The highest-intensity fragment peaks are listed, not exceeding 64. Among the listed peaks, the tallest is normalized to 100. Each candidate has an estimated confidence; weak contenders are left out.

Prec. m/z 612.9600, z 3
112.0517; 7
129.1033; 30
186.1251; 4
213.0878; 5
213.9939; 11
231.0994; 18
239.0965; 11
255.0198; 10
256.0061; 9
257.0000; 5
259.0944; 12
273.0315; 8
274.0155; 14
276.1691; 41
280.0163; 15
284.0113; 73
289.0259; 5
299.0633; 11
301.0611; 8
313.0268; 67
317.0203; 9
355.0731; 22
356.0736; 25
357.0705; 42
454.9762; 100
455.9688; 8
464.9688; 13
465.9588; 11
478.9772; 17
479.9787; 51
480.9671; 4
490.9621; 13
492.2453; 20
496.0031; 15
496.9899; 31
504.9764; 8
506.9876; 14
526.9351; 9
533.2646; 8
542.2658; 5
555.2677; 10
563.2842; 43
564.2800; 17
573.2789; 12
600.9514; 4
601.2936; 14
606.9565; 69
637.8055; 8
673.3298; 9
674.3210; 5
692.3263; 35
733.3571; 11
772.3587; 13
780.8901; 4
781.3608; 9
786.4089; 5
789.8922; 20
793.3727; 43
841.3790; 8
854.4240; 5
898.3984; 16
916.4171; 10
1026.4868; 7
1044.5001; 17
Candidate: EEIDRESGKTEASETR
Probability correct: 99%
Calculated monoisotopic mass: 1835.8497 Da
Error: +4.6 ppm
Matched intensity: 40%
Cleavages seen: 10 of 15
Source protein: Lysine-rich nucleolar protein 1 (KNOP1, Q1ED39)
Position in protein: 337-352
Organism: Homo sapiens
Neutral mass: 1835.858 Da
Order not fixed by the main ion series: D4-E6, S7-G8, S13-E14, T15-R16
Explained peaks:
y(2)	276.1691
y(4)	492.2453
y(5)	563.2842
y(6)	692.3263
y(7)	793.3727
y(10)^2	533.2646
y(13)^2	733.3571
y(14)^2	789.8922
y(14)^3	526.9351
y(15)^2	854.4240
b(2)	259.0944
b(6)	772.3587
b(8)	916.4171
b(9)	1044.5001
b(10)^2	573.2789
b(11)^2	637.8055
b(12)^2	673.3298
b(14)^2	781.3608
y(6)-18	674.3210
y(14)-18^2	780.8901
b(7)-18	841.3790
b(8)-18	898.3984
b(9)-18	1026.4868
b(10)-18^2	564.2800
a(2)	231.0994
precursor-18^3	606.9565

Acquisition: The sample originates from Homo sapiens. Ions fragmented via HCD.